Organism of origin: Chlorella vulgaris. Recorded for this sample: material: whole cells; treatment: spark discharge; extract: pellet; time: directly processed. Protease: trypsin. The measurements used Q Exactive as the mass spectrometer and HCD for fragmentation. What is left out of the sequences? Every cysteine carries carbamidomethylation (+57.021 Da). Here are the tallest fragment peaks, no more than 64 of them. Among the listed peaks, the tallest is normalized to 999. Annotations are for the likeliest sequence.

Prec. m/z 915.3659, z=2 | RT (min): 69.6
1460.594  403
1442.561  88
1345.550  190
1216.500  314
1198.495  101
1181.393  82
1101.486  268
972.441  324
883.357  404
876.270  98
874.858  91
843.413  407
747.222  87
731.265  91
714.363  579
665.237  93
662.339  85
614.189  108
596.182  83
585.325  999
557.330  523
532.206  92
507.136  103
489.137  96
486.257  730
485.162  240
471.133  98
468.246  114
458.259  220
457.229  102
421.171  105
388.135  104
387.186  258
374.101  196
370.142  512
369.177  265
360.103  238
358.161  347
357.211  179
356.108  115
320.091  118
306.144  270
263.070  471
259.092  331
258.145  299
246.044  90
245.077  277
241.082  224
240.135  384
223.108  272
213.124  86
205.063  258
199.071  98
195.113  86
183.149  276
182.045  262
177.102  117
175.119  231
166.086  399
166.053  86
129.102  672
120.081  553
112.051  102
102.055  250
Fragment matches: y1 +F at 166.086, y2 +G at 223.108, y3 +M(+15.99) at 370.142, y4 +D at 485.162, b2 +KE at 258.145, b3 +E at 387.186, b4 +V at 486.257, b5 +V at 585.325, b6 +E at 714.363, b7 +E at 843.413, b8 +E at 972.441, b9 +E at 1101.486, b10 +D at 1216.500, b11 +E at 1345.550, b12 +D at 1460.594, y3-CH4SO at 306.144, y4-CH4SO at 421.171, y6-CH4SO at 665.237, b2-H2O at 240.135, b3-H2O at 369.177, b4-H2O at 468.246, b10-H2O at 1198.495, b12-H2O at 1442.561, a4 at 458.259, a5 at 557.330, int(M(+15.99)G) at 205.063, int(EE-H2O) at 241.082, int(ED) at 245.077, int(EE) at 259.092, int(DM(+15.99)) at 263.070, int(DM(+15.99)G) at 320.091, int(EEV) at 358.161, int(DED) at 360.103, int(EEE) at 388.135, int(EEVV) at 457.229, int(DEDM(+15.99)) at 507.136, imm(E) at 102.055, imm(F) at 120.081
Candidates:
1. KEEVVEEEEDEDM(+15.99)GF (prob. 99%)
Mods: oxidation on M13
Molecular formula: C75H112N16O35S
Calculated monoisotopic mass: 1828.7197 Da
Backbone bonds with an ion: 13 of 14
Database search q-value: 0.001
Order taken from the database: K1-E2